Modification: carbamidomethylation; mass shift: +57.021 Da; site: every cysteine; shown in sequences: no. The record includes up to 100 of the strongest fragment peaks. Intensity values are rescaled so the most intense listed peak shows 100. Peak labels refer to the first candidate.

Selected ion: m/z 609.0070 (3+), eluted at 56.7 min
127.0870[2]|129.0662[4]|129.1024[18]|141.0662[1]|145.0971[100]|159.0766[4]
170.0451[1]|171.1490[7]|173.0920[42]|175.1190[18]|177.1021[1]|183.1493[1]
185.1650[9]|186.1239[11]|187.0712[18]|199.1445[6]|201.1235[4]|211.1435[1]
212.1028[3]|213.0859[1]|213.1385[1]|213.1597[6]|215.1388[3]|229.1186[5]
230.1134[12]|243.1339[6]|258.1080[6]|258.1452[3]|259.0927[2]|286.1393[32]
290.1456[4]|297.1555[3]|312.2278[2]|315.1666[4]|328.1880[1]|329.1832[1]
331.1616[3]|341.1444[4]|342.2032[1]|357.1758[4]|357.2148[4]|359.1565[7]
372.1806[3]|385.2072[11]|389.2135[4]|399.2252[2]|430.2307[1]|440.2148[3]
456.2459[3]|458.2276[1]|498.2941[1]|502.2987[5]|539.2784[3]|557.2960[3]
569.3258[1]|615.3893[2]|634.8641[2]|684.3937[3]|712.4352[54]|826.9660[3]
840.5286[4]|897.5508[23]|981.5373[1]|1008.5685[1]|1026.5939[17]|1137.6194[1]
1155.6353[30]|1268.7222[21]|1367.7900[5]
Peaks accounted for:
  145.10 a2
  712.44 y6
  173.09 b2
  286.14 int. GEV
  1155.64 y10
  897.55 y8
  1268.72 y11
  187.07 int. GE
  175.12 y1
  1026.59 y9
  230.11 b3
  385.21 int. GEVV
  186.12 int. GK
  185.17 int. VI-CO
  359.16 b4
  171.15 int. VV-CO
  199.14 int. VV
  258.11 int. AGE
  243.13 int. IE
  213.16 int. VI
  1367.79 y12
  229.12 int. EV
  502.30 y4
  129.07 int. AG
  290.15 y2
  389.21 y3
  341.14 b4-H2O
  159.08 int. GE-CO
  201.12 int. EV-CO
  357.18 int. AGEV
  315.17 int. EGK
  840.53 y7
  331.16 a4
  215.14 int. IE-CO
  684.39 y12^2
  826.97 y15^2
  539.28 b6-H2O
  557.30 b6
  212.10 b3-H2O
  297.16 int. EGK-H2O
  440.21 b5-H2O
  312.23 int. VVI
  259.09 int. EE
  634.86 y11^2
  458.23 b5
  328.19 int. EVV
  183.15 int. PL-CO
  1137.62 y10-H2O
  342.20 int. VIE
  211.14 int. PL
  430.23 a5
Peptide: TAGEVVIEEGKPLLVDR - very high
Mods: none
Formula: C80H137N21O27
Precursor mass error: -0.1 ppm
Intensity explained: 92%
Order not fixed by the main ion series: T1-A2, P12-L13

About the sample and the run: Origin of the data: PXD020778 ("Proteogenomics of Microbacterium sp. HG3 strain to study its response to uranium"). Material from Microbacterium sp. was analysed. Enzyme: trypsin. MS instrument: Q Exactive HF.